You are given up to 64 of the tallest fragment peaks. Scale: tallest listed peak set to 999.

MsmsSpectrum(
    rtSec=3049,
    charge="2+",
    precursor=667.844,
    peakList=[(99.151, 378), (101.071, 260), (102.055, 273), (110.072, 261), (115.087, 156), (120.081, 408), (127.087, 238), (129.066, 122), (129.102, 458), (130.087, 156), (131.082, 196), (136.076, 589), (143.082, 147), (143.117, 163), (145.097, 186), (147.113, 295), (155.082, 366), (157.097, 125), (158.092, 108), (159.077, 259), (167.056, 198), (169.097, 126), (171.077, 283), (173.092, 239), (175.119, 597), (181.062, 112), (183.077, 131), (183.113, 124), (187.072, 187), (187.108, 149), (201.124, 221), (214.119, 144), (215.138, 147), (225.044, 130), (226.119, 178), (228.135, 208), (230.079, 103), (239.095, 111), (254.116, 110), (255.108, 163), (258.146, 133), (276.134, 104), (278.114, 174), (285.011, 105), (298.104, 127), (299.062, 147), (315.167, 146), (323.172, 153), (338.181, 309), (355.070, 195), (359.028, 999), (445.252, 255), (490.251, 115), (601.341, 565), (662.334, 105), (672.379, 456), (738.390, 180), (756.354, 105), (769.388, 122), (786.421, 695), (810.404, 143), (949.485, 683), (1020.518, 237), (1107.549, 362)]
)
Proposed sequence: GGISAYNAGVGNVR - 99%
PTMs: none
Calculated mass: 1333.6739 Da
Intensity explained: 34%
Cleavages seen: 8 of 13
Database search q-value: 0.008
Labelled peaks:
136.076  imm(Y)
158.092  y1-17
175.119  y1
214.119  int GVG
228.135  b3
258.146  int GIS
315.167  b4
445.252  y4
601.341  y6
672.379  y7
769.388  y8-17
786.421  y8
949.485  y9
1020.518  y10
1107.549  y11

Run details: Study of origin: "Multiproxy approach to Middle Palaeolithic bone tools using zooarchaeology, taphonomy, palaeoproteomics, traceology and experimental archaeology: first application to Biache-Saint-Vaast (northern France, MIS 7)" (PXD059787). Middle Palaeolithic bone tools from an archaeological site in northern France were studied with a combined zooarchaeological, taphonomic, palaeoproteomic, use-wear and experimental approach. Palaeoproteomics was used to identify the animal taxa (bovids, rhinoceroses, cervids) chosen as raw material for the tools. Each run is one archaeological bone specimen. The enzyme used for digestion was trypsin. Peptide fragmentation: HCD.